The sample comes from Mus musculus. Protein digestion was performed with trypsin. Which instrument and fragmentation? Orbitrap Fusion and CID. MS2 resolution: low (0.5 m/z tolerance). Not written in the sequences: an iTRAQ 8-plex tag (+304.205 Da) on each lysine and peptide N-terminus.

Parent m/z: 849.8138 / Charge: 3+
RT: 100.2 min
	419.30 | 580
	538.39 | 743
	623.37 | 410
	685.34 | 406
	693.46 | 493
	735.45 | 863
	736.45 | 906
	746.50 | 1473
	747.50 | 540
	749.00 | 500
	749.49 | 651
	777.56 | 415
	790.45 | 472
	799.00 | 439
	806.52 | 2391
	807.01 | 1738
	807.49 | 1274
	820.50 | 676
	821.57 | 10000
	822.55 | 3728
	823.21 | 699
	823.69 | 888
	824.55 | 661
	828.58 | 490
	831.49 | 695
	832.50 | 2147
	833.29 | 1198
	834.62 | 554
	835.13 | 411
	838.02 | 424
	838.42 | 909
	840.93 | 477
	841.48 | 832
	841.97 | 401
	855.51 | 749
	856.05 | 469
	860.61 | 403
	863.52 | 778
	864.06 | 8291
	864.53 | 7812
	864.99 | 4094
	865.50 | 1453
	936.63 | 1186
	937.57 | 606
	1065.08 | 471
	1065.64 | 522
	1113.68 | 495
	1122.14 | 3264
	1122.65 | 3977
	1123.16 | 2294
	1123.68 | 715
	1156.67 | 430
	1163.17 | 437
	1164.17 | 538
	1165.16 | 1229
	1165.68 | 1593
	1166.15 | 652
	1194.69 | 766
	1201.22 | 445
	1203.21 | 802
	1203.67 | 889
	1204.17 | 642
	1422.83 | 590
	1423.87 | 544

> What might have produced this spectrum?
1) NGFIQSLKDDPSVSK, 99%

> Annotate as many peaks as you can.
b1 at 419.30, y2 at 538.39, b3 at 623.37, b4 at 736.45, b8^2+ at 749.00, y9^2+ at 799.00, b9^2+ at 806.52, y5 at 821.57, y5 M+1 at 822.55, b10^2+ at 864.06, b5 at 864.53, y6 at 936.63, y6 M+1 at 937.57, y14^2+ at 1065.08

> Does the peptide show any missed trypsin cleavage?
Missed cleavages: 1; C-terminal to K8.